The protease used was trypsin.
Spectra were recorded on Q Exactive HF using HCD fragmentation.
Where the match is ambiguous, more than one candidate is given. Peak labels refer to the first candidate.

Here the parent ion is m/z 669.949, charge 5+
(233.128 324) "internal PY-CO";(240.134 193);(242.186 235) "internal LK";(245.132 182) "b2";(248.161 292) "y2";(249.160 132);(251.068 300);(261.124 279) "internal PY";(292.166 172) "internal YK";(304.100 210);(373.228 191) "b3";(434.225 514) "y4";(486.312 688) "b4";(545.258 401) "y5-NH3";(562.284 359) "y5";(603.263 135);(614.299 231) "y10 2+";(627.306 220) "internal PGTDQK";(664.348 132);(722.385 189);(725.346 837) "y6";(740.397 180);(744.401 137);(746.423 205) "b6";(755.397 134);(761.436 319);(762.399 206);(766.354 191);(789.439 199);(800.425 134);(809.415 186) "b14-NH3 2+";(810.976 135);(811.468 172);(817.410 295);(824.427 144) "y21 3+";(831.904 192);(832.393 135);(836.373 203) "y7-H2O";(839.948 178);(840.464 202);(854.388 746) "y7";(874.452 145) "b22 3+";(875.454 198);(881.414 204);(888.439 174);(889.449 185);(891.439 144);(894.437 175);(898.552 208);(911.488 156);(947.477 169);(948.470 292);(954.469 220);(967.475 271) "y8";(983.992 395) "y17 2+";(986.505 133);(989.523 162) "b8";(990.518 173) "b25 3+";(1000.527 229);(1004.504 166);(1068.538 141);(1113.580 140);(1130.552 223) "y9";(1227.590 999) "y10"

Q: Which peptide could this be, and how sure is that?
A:
1. MLKIPYENVYKPGTDQKLPYIEYQGETK: 0.99